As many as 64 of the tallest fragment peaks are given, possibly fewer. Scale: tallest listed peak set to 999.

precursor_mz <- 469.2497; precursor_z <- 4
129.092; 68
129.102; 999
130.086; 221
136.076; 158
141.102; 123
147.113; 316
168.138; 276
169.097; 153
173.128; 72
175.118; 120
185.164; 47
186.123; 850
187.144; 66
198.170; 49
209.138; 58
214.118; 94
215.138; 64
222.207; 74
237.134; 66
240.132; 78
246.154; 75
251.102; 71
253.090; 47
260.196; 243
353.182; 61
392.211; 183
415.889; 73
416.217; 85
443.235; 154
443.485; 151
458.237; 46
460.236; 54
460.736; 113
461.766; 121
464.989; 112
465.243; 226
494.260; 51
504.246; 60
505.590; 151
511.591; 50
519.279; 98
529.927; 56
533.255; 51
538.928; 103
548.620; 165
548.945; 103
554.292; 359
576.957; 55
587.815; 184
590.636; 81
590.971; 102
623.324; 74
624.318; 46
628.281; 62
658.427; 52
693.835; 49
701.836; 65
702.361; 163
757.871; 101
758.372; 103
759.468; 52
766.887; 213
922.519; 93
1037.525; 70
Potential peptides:
- NVKESAAHDYTLRELK, 99%
Intensity explained: 63%
Backbone bonds with an ion: 11 of 15
From protein: Tyrosine-protein phosphatase non-receptor type 11 (PTPN11, Q06124)
Protein positions: 387-402
Residues the ladder does not order: N1-V2, S5-A6, L12-E14
Interpreted peaks: y1-H2O at 129.10, y1-NH3 at 130.09, imm Y at 136.08, y1 at 147.11, a2 at 186.12, int(TL-CO) at 187.14, b2 at 214.12, int(TL) at 215.14, int(HD) at 253.09, y2 at 260.20, y9+++ at 392.21, y10+++ at 415.89, y7++ at 461.77, precursor-NH3++++ at 464.99, precursor-NH3++++ isotope at 465.24, y13+++ at 511.59, y8++ at 519.28, b14+++ at 538.93, y14+++ at 554.29, y9++ at 587.82, y10++ at 623.32, y5 at 658.43, y12++ at 702.36, y13-H2O++ at 757.87, y13-NH3++ at 758.37, y6 at 759.47, y13++ at 766.89, y7 at 922.52

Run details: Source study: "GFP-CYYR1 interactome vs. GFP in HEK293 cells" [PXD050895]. The sample analysed here came from Homo sapiens. Sample conditions: strain: HEK293; material: cell lysate; extract: GFP-Trap affinity pull-down. Digestion: trypsin. Mass spectrometer: Q Exactive HF-X. Fragmentation method: HCD.